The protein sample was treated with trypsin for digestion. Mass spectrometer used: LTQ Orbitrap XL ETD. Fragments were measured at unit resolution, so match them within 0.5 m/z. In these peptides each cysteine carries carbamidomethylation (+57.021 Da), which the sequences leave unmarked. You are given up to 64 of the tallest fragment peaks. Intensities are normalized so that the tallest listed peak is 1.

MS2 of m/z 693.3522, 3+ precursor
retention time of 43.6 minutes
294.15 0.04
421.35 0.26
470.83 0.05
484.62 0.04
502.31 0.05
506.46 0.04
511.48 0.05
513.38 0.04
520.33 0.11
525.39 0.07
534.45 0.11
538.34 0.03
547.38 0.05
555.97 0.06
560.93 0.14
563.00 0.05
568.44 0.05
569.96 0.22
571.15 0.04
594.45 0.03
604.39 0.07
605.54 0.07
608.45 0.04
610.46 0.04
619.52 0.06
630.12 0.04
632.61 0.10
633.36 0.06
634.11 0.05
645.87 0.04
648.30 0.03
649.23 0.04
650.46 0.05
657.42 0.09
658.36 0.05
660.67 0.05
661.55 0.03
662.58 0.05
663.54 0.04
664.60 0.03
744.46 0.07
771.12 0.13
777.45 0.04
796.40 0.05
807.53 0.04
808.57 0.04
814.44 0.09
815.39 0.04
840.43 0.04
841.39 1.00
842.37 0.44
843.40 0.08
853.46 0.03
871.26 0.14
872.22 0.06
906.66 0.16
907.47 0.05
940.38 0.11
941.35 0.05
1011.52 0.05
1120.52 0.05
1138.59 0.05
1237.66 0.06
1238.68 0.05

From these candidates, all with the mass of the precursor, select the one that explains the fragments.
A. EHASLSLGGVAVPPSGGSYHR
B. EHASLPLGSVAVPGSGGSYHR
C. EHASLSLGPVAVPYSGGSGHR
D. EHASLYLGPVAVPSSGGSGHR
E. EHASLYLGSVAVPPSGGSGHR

D.

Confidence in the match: almost certain
Ion assignments: 294.15 -> y2-H2O, 421.35 -> y9²⁺, 470.83 -> y10²⁺, 506.46 -> y11²⁺, 513.38 -> y5, 520.33 -> b5-H2O, 534.45 -> b10²⁺, 538.34 -> b5, 555.97 -> y12²⁺, 560.93 -> b11-H2O²⁺, 569.96 -> b11²⁺, 604.39 -> y13²⁺, 619.52 -> b12²⁺, 632.61 -> y14²⁺, 657.42 -> y7, 658.36 -> y7 iso1, 744.46 -> y8, 771.12 -> y16²⁺, 796.40 -> b7-H2O, 814.44 -> b7, 815.39 -> b7 iso1, 841.39 -> y9, 842.37 -> y9 iso1, 853.46 -> b8-H2O, 871.26 -> y18²⁺ or b8, 906.66 -> y19²⁺, 940.38 -> y10, 941.35 -> y10 iso1, 1011.52 -> y11, 1138.59 -> b11, 1237.66 -> b12, 1238.68 -> b12 iso1